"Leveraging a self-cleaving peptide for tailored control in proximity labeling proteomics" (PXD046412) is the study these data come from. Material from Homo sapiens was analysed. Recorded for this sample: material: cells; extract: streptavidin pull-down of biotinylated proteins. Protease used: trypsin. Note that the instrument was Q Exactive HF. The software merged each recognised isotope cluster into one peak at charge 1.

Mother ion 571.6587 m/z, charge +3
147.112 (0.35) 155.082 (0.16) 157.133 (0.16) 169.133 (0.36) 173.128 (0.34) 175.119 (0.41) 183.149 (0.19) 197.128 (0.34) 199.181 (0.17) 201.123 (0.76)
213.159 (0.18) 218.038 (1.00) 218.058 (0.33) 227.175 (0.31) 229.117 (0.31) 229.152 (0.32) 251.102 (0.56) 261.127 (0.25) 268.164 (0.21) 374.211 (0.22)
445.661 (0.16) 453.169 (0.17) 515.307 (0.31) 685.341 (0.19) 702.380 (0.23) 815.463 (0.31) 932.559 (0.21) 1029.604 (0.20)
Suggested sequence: M(ox)LLSLQPVLQDAIQK
Conf.: fairly high
Other possibilities: -
PTMs: oxidation on M1; Theoretical neutral mass: 1711.9542 Da; Precursor error: +0.0 ppm; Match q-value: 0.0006; From protein: Mediator of RNA polymerase II transcription subunit 13 (MED13, Q9UHV7); Location: 1281-1295; Precursor neutral mass: 1711.954 Da; Residues whose order the peaks leave open: M1-L2, S4-Q6, P7-V8, L9-Q14
Interpreted peaks: {"147.11": "y1", "197.13": "b2-64", "261.13": "b2", "374.21": "b3", "702.38": "b6", "815.46": "y7"}